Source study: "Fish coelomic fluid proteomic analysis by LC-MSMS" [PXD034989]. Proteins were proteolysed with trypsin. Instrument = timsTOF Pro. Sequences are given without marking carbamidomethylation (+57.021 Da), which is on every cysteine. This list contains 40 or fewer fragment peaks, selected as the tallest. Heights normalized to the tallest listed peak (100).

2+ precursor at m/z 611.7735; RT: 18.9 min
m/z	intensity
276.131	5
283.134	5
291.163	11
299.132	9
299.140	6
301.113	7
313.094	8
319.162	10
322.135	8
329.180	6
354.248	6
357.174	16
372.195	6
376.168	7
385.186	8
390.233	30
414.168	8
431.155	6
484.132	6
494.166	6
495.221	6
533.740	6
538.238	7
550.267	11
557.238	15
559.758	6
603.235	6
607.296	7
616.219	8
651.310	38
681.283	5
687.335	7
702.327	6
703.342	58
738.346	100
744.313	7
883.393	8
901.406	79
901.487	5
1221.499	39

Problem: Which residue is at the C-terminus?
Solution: K (lysine).

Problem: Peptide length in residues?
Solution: The peptide is 11 residues long.

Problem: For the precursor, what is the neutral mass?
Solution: Computed: 1221.532 Da. Method: (m/z − 1.00728) × 2.

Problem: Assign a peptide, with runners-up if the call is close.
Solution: GTYYSTCVSGK
Estimated confidence: very high, 99%

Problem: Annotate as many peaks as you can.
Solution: 738.346 (y_7), 901.406 (y_8), 651.310 (y_6), 390.233 (y_4), 550.267 (y_5), 291.163 (y_3), 322.135 (b_3), 414.168 (int(YYS)), 883.393 (y_8-H2O)

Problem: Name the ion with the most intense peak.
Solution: m/z 738.346 = y_7; the last 7 residues (STCVSGK), charge 1+.

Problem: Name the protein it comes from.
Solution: Complement factor H (LOC106572353, A0A1S3MFD1, Salmo salar), residues 267 to 277.